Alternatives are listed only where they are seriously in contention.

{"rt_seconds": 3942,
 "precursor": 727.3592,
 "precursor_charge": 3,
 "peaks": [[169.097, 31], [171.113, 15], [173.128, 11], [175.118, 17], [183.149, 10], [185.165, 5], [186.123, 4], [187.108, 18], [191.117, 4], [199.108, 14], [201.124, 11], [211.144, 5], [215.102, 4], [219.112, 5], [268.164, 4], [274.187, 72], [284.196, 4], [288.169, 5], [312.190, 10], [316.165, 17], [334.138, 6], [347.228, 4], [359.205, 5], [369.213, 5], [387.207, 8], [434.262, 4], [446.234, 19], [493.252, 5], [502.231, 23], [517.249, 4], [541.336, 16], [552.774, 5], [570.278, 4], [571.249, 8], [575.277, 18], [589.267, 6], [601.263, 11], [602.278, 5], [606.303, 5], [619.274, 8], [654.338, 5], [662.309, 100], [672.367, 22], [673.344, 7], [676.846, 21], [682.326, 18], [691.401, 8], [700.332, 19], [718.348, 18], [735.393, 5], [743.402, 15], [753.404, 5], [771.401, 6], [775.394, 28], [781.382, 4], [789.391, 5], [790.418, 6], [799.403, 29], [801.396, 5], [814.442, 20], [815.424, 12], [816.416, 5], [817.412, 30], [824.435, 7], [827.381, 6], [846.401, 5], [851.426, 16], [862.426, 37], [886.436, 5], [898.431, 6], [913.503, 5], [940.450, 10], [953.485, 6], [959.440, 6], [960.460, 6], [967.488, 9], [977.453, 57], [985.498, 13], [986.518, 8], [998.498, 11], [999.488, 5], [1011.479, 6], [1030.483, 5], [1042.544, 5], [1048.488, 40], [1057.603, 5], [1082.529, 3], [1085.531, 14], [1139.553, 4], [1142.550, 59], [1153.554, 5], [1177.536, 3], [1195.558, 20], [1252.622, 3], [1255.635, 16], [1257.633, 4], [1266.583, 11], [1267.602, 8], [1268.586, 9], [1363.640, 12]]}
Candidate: EM(+15.99)KDVVVPAFADSISEGDVR - very strong, 99%
Molecular formula: C93H150N24O34S
Theoretical neutral mass: 2179.0467 Da
Error: +4.2 ppm
Share of listed intensity explained: 58%
Cleavages seen: 14 of 19
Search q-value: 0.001
Protein match: Dihydrolipoyllysine-residue succinyltransferase component of 2-oxoglutarate dehydrogenase complex, mitochondrial (100120735, A0A7M7G6E5)
Taxon: Nasonia vitripennis
Measured neutral mass: 2179.056 Da
Fragment annotation: [(169.097, "internal-PA"), (173.128, "internal-SI-28"), (175.118, "y1"), (187.108, "internal-DV-28"), (191.117, "internal-AF-28"), (201.124, "internal-SI"), (215.102, "internal-DV"), (219.112, "internal-AF"), (268.164, "internal-VPA"), (274.187, "y2"), (316.165, "internal-PAF"), (334.138, "internal-FAD"), (446.234, "y4"), (493.252, "b9(2+)"), (502.231, "internal-PAFAD"), (575.277, "y5"), (601.263, "b5-18"), (619.274, "b5"), (662.309, "y6"), (682.326, "y13(2+)"), (700.332, "b6-18"), (718.348, "b6"), (775.394, "y7"), (799.403, "b7-18"), (817.412, "b7"), (862.426, "y8"), (959.440, "y9-18"), (967.488, "b9-18"), (977.453, "y9"), (985.498, "b9"), (1030.483, "y10-18"), (1048.488, "y10"), (1177.536, "y11-18"), (1195.558, "y11"), (1266.583, "y12"), (1363.640, "y13")]

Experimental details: The sample under study is from Nasonia vitripennis. Proteolysis was carried out with trypsin. Run on Q Exactive HF.